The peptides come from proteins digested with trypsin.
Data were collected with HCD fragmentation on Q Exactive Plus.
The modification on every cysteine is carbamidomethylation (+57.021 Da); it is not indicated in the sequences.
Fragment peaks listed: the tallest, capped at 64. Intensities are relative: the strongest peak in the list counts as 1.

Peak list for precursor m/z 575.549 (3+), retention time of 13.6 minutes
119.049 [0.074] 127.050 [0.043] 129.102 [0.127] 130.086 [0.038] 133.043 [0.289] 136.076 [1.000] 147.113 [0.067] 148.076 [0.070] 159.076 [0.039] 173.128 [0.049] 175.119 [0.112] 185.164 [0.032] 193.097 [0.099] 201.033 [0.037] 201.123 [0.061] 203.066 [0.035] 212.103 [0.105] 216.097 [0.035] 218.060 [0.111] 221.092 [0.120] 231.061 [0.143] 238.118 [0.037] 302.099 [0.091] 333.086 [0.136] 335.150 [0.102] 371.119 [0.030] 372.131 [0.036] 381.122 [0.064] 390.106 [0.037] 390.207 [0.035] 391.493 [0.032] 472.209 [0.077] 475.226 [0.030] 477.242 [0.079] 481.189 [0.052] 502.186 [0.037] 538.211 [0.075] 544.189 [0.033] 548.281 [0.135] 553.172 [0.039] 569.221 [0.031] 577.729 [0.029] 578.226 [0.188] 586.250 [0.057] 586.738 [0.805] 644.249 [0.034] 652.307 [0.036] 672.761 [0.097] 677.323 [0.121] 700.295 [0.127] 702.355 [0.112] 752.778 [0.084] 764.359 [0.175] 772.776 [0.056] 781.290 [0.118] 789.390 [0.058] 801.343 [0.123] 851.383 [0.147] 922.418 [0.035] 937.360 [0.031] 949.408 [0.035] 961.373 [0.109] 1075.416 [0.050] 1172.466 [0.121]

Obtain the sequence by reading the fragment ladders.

Precursor: m/z 575.549; charge: 3+; neutral mass: 1723.625 Da.

y series, reading in from the C-terminus, initial value water plus a proton (19.018):
y1 175.119: +156.101 = R
y2 335.150: +160.031 = C(+57.02)
y3 472.209: +137.059 = H
y4 586.250: +114.041 = N
y5 700.295: +114.045 = N
y6 801.343: +101.048 = T
y7 961.373: +160.030 = C(+57.02)
y8 1075.416: +114.043 = N
y9 1172.466: +97.050 = P
Subtract the last y ion from the whole peptide (MH+): 552.17 = residues left unassigned

Reading from the N-terminal end, the b series starts at a proton (1.007):
b2 221.092: +220.085 = a mass that would fit G + Y
b3 381.122: +160.030 = C(+57.02)
b5 553.172: +172.050 = a mass that would fit D + G

The steps fix (220.085 Da)C(172.050 Da)PNCTNNHCR, where a mass stands for residues that they leave open.

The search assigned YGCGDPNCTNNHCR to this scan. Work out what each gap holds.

The gap of 220.085 is YG, calculated 220.085.
The gap of 172.050 is GD, calculated 172.048.
Peptide mass: 1723.625 Da (calculated).

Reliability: confident
Fragment assignments:
136.076: Imm-Y
586.738: y9(2+)
133.043: Imm-C(cam)
578.226: y9-17(2+)
333.086: internal-CGD
700.295: y5
801.343: y6
1172.466: y9
221.092: b2
781.290: y13(2+)
175.119: y1
218.060: internal-GC
961.373: y7
212.103: internal-PN
335.150: y2
193.097: a2
672.761: y11(2+)
752.778: y12(2+)
472.209: y3
538.211: y8(2+)
381.122: b3
586.250: y4
772.776: y13-17(2+)
481.189: y7(2+)
1075.416: y8
553.172: b5
390.106: internal-GCGD
502.186: y12(3+)
372.131: internal-PNC
216.097: internal-TN
644.249: y10(2+)
569.221: y4-17
577.729: y9-18(2+)